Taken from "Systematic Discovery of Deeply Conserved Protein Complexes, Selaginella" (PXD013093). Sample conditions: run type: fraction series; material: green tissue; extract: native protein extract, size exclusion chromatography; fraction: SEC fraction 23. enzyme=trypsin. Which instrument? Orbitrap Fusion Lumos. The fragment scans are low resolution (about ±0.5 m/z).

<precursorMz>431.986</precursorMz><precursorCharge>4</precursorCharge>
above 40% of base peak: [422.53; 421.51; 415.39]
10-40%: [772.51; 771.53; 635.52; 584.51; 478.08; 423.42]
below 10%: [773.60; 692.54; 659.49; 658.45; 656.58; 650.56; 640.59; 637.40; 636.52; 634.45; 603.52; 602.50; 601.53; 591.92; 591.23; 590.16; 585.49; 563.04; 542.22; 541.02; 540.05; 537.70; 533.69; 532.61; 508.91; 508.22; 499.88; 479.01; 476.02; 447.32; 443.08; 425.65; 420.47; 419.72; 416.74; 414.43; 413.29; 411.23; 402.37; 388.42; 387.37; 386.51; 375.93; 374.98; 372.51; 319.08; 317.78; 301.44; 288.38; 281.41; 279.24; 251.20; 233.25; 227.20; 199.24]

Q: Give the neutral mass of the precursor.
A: 1723.915 Da, which is the difference m/z − 1.00728 multiplied by 4.

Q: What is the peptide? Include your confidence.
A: LDFAPGGLIPPHTHPR, 99%

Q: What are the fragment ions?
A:
mz,ion
421.51,y7²⁺
478.08,y8²⁺
447.32,b4
601.53,b6
658.45,b7
771.53,b8
386.51,b8²⁺
540.05,b11²⁺
659.49,b7 iso1
772.51,b8 iso1

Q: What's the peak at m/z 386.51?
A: The annotation at m/z 386.51 is b8²⁺, which stands for the first 8 residues (LDFAPGGL), charge 2+.